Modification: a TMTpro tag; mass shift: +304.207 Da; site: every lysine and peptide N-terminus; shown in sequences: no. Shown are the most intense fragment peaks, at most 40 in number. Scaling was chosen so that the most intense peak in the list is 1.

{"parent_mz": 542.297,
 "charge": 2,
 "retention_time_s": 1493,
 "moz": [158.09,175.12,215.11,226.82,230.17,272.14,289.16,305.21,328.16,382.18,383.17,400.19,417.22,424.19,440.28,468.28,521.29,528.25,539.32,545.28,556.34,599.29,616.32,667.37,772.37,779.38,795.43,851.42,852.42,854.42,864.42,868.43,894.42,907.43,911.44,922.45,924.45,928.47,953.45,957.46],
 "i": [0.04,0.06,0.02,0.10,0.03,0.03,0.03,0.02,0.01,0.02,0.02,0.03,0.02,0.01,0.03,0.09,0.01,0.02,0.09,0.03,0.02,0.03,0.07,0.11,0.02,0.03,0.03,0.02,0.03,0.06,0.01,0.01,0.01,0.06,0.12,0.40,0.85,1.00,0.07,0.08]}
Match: YAQQGGR - 99%
Chemical formula: C40[13C]7H75N13[15N]2O14; Calculated monoisotopic mass: 1082.5793 Da; Share of listed intensity explained: 20%; Bond coverage: 5 of 6
Annotated peaks:
158.09,y1-NH3
175.12,y1
215.11,y2-NH3
272.14,y3-NH3
289.16,y3
305.21,intact tag
400.19,y4-NH3
417.22,y4
440.28,a1
468.28,b1
528.25,y5-NH3
539.32,b2
545.28,y5
599.29,y6-NH3
616.32,y6
667.37,b3
795.43,b4

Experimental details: Protease for the digest: trypsin. Acquired on Orbitrap Fusion Lumos.